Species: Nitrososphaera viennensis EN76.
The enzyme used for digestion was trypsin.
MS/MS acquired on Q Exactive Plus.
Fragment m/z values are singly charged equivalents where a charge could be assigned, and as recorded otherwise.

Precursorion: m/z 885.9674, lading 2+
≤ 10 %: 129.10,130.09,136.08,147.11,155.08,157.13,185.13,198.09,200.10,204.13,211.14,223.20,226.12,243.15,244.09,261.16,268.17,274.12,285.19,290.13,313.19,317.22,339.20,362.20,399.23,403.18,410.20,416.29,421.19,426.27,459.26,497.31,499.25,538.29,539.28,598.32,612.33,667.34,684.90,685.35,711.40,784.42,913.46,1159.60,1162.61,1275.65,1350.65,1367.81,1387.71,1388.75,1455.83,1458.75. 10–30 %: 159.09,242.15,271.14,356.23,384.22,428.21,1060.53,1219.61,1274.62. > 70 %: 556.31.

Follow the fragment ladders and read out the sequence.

The neutral mass calculated from the precursor m/z 885.9674 and charge 2+ is 1769.920 Da.

From a start of water plus a proton (19.018), the y ions read from the C-terminal end:
y1 147.11: +128.09 = K
y2 261.16: +114.05 = N
y3 362.20: +101.04 = T
y4 459.26: +97.06 = P
y5 556.31: +97.05 = P
y6 685.35: +129.04 = E
y7 784.42: +99.07 = V
y8 913.46: +129.04 = E
y9 1060.53: +147.07 = F
y10 1159.60: +99.07 = V
y11 1274.62: +115.02 = D
y12 1387.71: +113.09 = L/I
y13 1458.75: +71.04 = A
From the end of the y ladder to the whole peptide (MH+): 312.18 = a gap, not read here

The b series is read from the N-terminus and starts from a proton (1.007):
b2 185.13: +184.12 = a gap (could be A + L/I, in either order)
b3 242.15: +57.02 = G
b4 313.19: +71.04 = A
b5 384.22: +71.03 = A
b6 497.31: +113.09 = L/I
b7 612.33: +115.02 = D
b8 711.40: +99.07 = V

These singly charged ions give only part of the sequence: <gap 184.12>GAALDVFEVEPPTNK. L stands for leucine or isoleucine, which have the same mass.

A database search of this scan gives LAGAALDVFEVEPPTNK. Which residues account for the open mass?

184.12 Da is LA, whose residues add up to 184.121.
Its calculated mass is 1769.920 Da, and the precursor gives 1769.920.

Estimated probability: 99%
Peak identities: 129.10 (y1-18); 130.09 (y1-17); 147.11 (y1); 157.13 (a2); 185.13 (b2); 200.10 (internal AGA); 242.15 (b3); 243.15 (y2-18); 261.16 (y2); 271.14 (internal AGAA); 285.19 (a4); 313.19 (b4); 356.23 (a5); 362.20 (y3); 384.22 (b5); 399.23 (internal ALDV); 410.20 (internal PPTN); 459.26 (y4); 497.31 (b6); 538.29 (y5-18); 539.28 (y5-17); 556.31 (y5); 612.33 (b7); 667.34 (y6-18); 685.35 (y6); 711.40 (b8); 784.42 (y7); 913.46 (y8); 1060.53 (y9); 1159.60 (y10); 1274.62 (y11); 1387.71 (y12); 1458.75 (y13)